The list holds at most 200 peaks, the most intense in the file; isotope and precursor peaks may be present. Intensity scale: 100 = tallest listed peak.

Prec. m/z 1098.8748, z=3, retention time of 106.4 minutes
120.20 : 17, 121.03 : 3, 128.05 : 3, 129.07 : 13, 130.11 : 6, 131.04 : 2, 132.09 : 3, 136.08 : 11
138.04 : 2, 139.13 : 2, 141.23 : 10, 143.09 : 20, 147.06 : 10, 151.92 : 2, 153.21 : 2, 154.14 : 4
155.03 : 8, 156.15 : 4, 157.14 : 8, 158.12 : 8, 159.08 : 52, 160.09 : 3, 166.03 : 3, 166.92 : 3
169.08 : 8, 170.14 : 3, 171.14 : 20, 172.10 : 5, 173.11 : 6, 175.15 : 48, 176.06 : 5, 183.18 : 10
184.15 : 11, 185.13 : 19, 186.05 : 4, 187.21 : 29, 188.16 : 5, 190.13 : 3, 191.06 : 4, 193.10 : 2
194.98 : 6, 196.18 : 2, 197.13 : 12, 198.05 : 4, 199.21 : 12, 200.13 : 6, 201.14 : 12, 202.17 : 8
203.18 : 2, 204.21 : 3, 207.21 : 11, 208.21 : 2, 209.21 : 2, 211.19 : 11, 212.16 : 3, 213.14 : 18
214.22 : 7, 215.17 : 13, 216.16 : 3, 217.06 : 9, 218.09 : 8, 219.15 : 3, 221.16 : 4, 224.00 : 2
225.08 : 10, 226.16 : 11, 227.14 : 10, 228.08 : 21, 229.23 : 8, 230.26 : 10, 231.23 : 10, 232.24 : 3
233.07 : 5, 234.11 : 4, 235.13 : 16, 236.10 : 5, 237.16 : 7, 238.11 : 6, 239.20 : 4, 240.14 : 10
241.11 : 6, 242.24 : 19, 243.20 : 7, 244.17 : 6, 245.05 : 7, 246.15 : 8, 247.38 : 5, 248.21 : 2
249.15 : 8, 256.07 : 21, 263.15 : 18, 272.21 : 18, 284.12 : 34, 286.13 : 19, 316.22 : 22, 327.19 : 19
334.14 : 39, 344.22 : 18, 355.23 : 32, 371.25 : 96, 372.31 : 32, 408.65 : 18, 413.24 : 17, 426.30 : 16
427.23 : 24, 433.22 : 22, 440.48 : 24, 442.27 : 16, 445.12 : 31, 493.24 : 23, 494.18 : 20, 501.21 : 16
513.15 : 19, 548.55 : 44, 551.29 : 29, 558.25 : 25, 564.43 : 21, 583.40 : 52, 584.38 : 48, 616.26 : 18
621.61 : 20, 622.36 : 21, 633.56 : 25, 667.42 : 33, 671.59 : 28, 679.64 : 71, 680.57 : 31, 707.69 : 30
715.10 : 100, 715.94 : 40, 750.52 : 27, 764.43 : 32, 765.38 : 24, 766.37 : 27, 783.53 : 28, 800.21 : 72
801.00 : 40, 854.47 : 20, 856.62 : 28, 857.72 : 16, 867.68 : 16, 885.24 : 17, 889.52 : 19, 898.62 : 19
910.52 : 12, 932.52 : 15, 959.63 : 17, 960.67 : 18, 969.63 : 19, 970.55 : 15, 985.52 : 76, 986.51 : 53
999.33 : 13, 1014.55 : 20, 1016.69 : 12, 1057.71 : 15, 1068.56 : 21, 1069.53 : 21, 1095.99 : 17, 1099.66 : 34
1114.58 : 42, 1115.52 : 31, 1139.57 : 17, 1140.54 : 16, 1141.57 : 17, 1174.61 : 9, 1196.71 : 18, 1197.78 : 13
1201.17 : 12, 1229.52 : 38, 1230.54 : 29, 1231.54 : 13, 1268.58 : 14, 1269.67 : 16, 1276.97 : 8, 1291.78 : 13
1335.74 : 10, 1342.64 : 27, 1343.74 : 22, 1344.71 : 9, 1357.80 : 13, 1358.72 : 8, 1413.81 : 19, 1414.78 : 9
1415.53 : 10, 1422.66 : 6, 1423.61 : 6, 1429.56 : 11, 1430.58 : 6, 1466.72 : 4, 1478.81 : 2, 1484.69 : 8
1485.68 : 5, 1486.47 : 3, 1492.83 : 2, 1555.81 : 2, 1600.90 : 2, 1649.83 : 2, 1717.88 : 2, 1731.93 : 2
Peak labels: y1 = 175.15, y4 = 551.29, y8 = 985.52, y8++ = 493.24, y9 = 1114.58, y10 = 1229.52, y11 = 1342.64, y12 = 1413.81, y13 = 1484.69, y18++ = 969.63, y21++ = 1141.57, b3 = 334.14, b6 = 667.42, b7 = 766.37, b9 = 1014.55, b10++ = 564.43, b12++ = 679.64, b13++ = 715.10, b14++ = 764.43, b15++ = 800.21, b16++ = 856.62, y1-H2O = 157.14, y13-H2O = 1466.72, b2-H2O = 169.08, b4-H2O = 413.24, b18-H2O++ = 932.52, a2 = 159.08, immonium F = 120.20, immonium Y = 136.08, y8 isotope = 986.51, y9 isotope = 1115.52, y10 isotope = 1230.54, y11 isotope = 1343.74, y12 isotope = 1414.78, y13 isotope = 1485.68
Best hit: DAFPHVVTM[Oxidation]LDDAVALVAALDEPAEHNYVR
Certainty: high
Also possible: none close
Error: -0.0 ppm
Matched intensity: 33%
Cleavages seen: 18 of 29
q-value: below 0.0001
Protein: Cobaltochelatase, CobN subunit (cobN, A0QZ17)
Taxon: Mycolicibacterium smegmatis
Order not shown by the fragments: D1-F3, P4-V6, T8-M9, P23-H26, N27-V29

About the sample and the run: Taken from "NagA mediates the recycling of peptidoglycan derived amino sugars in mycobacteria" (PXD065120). Organism(s): Mycolicibacterium smegmatis. Conditions of this sample: material: whole cells; medium: Middlebrook 7H9; time: mid-exponential phase (OD600 0.8); genotype: wild type. Protease: trypsin. Instrument | Orbitrap Fusion. Fragment m/z values are accurate only to about 0.5.